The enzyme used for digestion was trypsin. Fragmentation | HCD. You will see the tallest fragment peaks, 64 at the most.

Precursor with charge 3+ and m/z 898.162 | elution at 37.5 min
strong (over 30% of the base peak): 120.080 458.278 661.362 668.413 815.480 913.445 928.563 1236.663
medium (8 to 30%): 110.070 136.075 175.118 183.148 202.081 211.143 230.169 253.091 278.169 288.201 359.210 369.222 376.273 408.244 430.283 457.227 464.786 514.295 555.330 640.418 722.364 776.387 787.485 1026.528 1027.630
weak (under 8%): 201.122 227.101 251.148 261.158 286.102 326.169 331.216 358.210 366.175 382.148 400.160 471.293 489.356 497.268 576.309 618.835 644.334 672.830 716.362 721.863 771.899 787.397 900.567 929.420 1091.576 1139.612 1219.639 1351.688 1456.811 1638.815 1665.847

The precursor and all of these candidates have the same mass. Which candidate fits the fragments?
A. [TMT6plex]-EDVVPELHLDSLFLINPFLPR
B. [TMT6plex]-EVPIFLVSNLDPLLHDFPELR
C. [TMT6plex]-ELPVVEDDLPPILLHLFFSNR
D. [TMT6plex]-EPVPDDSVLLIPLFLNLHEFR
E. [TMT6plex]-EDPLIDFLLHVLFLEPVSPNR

B
Match counts for b and y ions: 2 for A, 21 for B, 3 for C, 3 for D and 2 for E.

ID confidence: confident, 99%
Peak assignments: b5 at 815.480; b4 at 668.413; y5 at 661.362; Imm-F at 120.080; y10 at 1236.663; b2 at 458.278; b6 at 928.563; y7 at 913.445; b1 at 359.210; y1 at 175.118; y6 at 776.387; Imm-H at 110.070; y2 at 288.201; internal PI at 211.143; internal PI-CO at 183.148; y8 at 1026.528; cleaved tag at 230.169; y4 at 514.295; y7²⁺ at 457.227; a5 at 787.485; b7 at 1027.630; a4 at 640.418; b3 at 555.330; a2 at 430.283; internal HD at 253.091; internal SN at 202.081; y11 at 1351.688; internal PIF at 358.210; y10²⁺ at 618.835; internal PLLHD at 576.309; a1 at 331.216; y9 at 1139.612; internal LHD at 366.175; internal LH at 251.148; b11 at 1456.811; internal IF at 261.158; y4-NH3 at 497.268; internal PIFL at 471.293; y14 at 1665.847; a6 at 900.567; internal HDF at 400.160; y10-NH3 at 1219.639; y5-NH3 at 644.334; internal PE at 227.101; internal LDP at 326.169